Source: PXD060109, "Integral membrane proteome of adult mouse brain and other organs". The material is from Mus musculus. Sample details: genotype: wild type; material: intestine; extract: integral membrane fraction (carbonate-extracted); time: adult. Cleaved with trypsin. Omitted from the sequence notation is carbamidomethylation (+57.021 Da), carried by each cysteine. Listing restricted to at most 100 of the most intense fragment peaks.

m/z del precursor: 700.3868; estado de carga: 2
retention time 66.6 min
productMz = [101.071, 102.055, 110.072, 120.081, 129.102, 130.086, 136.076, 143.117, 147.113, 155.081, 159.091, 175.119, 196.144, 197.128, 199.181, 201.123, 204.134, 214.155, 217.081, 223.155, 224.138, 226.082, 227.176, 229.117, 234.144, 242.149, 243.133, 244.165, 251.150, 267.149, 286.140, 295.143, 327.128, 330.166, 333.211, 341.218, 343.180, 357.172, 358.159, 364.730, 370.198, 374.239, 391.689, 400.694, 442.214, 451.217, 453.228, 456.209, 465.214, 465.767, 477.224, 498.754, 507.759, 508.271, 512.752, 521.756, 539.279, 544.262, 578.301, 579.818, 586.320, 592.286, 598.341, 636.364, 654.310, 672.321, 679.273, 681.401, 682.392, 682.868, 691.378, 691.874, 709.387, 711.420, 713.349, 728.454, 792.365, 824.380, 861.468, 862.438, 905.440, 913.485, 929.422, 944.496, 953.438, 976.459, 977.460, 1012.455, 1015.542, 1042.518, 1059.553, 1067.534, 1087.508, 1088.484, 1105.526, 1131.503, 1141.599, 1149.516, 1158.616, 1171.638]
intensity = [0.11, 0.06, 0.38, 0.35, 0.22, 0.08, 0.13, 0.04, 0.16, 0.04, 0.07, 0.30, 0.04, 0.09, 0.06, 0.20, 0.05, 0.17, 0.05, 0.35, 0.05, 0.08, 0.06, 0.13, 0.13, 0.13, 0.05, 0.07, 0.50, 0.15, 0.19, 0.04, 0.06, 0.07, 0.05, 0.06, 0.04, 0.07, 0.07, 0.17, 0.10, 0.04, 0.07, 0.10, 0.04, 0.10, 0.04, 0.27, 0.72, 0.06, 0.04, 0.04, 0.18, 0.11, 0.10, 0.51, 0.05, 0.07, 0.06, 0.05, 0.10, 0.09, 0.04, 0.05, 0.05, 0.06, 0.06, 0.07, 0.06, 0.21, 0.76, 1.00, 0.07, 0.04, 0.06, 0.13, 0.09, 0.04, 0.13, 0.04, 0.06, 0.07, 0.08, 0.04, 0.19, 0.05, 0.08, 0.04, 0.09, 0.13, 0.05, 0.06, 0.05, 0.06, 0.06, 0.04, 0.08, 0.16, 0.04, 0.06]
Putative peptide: QLVESDINGLRR
Estimated probability: 75%
Alternatives: QLVESDLNGLRR - 25%
The sequence fits with Ile and with Leu.
Matched peaks for the leading candidate: 691.874 = precursor-NH3++ | 691.378 = precursor-H2O++ | 175.119 = y1+ | 214.155 = a2+ | 364.730 = y6++ | 1042.518 = y9-NH3+ | 728.454 = y6+ | 242.149 = b2+ | 101.071 = a1+ | 1141.599 = y10-NH3+ | 913.485 = y8-NH3+ | 672.321 = b6+ | 341.218 = b3+ | 102.055 = immonium E | 579.818 = y10++ | 636.364 = y11++ | 654.310 = b6-H2O+ | 1059.553 = y9+ | 539.279 = b5-H2O+ | 224.138 = b2-H2O+ | 453.228 = b4-NH3+ | 1158.616 = y10+ | 598.341 = y5-NH3+ | 711.420 = y6-NH3+